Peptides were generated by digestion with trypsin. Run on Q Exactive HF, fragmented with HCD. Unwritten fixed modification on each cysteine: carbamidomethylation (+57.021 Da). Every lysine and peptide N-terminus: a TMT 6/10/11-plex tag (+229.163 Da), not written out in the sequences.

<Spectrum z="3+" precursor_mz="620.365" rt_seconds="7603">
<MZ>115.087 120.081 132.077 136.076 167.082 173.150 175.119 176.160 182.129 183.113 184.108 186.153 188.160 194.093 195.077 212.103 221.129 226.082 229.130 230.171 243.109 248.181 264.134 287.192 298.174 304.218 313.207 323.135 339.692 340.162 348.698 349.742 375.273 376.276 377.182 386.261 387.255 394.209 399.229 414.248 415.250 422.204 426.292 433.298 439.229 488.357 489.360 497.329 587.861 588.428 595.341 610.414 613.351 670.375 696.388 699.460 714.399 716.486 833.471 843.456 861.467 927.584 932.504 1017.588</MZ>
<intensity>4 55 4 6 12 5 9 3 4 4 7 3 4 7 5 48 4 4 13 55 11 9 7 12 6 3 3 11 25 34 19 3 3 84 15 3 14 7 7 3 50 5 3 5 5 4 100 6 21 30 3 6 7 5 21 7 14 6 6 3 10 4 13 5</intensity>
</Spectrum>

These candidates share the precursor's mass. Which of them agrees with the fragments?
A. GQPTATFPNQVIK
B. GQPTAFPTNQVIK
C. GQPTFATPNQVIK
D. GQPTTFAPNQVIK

D fits best.

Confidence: confident
Identified fragments: 489.360: y2, 376.276: y1, 120.081: imm. F, 230.171: whole tag, 415.250: b2, 212.103: int PN, 340.162: int PNQ, 588.428: y3, 696.388: b5-H2O, 387.255: a2, 714.399: b5, 932.504: b7, 287.192: b1, 243.109: int NQ, 861.467: b6, 184.108: int PN-CO, 699.460: y4-NH3, 613.351: b4, 833.471: a6, 716.486: y4, 439.229: int PNQV, 927.584: y6, 595.341: b4-H2O, 843.456: b6-H2O